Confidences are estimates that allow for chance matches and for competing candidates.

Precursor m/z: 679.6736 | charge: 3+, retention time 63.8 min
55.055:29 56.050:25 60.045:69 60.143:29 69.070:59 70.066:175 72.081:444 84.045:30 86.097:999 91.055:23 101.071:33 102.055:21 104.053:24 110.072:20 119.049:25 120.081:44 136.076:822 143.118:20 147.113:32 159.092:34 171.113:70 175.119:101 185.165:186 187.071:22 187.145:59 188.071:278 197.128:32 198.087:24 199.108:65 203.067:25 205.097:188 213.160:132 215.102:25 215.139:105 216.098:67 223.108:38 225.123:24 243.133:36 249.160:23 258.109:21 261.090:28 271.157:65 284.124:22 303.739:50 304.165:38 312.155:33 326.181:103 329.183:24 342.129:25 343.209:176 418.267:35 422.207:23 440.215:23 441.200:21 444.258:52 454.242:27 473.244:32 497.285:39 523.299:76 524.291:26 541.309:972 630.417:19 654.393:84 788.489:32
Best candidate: VIMELM(ox)DAVDSYIPTPAR [very likely, 85%]
Molecular formula: C89H145N21O29S2
Calculated monoisotopic mass: 2035.9959 Da
Error: +1.5 ppm
Backbone bonds with an ion: 7 of 17
Protein match: Elongation factor Tu (tuf, A0A3F3H228)
Protein's organism: Fructobacillus tropaeoli
Stretches of unproven order: V1-I2, M3-E4, L5-Y12, P16-A17
Peaks accounted for: 60.045 -> Imm-S, 70.066 -> Imm-P, 72.081 -> Imm-V, 84.045 -> Imm-E-H2O, 86.097 -> Imm-L/I, 102.055 -> Imm-E, 104.053 -> Imm-M, 136.076 -> Imm-Y, 143.118 -> internal-AV-CO, 171.113 -> internal-AV, 175.119 -> y1, 185.165 -> a2, 187.071 -> internal-DA, 199.108 -> internal-PT, 203.067 -> internal-DS, 213.160 -> b2, 215.102 -> internal-VD, 215.139 -> internal-EL-CO, 225.123 -> internal-EL-H2O, 243.133 -> internal-EL, 261.090 -> internal-ME, 271.157 -> y5^2, 326.181 -> y3-NH3, 343.209 -> y3, 444.258 -> y4, 473.244 -> b4, 523.299 -> y5-H2O, 541.309 -> y5, 654.393 -> y6

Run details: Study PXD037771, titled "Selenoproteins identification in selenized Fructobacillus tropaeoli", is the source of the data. The sample was taken from Fructobacillus tropaeoli. The sample: strain: CRL 2034; material: cell-free extract; medium: MRSf; time: 24 h growth; extract: size-exclusion chromatography selenium peak fraction, trypsin digest. Digestion of the proteins employed trypsin. Data were collected with HCD fragmentation on Q Exactive HF.